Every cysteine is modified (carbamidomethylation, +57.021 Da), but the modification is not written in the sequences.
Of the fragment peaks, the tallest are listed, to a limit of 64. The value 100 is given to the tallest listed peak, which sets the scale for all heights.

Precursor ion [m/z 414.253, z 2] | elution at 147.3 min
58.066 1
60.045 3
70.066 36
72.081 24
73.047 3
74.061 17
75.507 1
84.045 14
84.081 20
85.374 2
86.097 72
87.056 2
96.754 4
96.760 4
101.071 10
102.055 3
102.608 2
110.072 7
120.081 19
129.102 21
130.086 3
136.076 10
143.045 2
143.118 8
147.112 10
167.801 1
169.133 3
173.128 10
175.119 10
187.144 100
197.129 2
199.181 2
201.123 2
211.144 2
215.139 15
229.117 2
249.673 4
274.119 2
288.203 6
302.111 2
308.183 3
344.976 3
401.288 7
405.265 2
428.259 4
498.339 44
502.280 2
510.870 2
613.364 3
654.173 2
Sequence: TLDPLLR - firm, 99%
Modifications: none | Chemical formula: C37H66N10O11 | Monoisotopic mass: 826.4913 Da | Backbone bonds with an ion: 5 of 6 | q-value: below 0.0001 | Source protein: Cullin-1 (TRIADDRAFT_37264, B3RQE1) | Precursor neutral mass: 826.491 Da | Residues the ladder does not order: T1-L2
Interpreted peaks: 70.066 [P immonium]; 74.061 [a1+]; 86.097 [L/I immonium]; 175.119 [y1+]; 187.144 [a2+]; 197.129 [b2-H2O+]; 201.123 [int(LD-CO)]; 211.144 [int(PL)]; 215.139 [b2+]; 229.117 [int(LD)]; 249.673 [y4++]; 288.203 [y2+]; 401.288 [y3+]; 498.339 [y4+]; 613.364 [y5+]

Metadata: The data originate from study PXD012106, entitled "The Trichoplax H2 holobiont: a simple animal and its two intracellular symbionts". The sample under study is from Trichoplax sp. H2. Conditions of this sample: material: whole animals. For digestion, trypsin was used. Peptides were fragmented with HCD and the spectra were recorded on Q Exactive.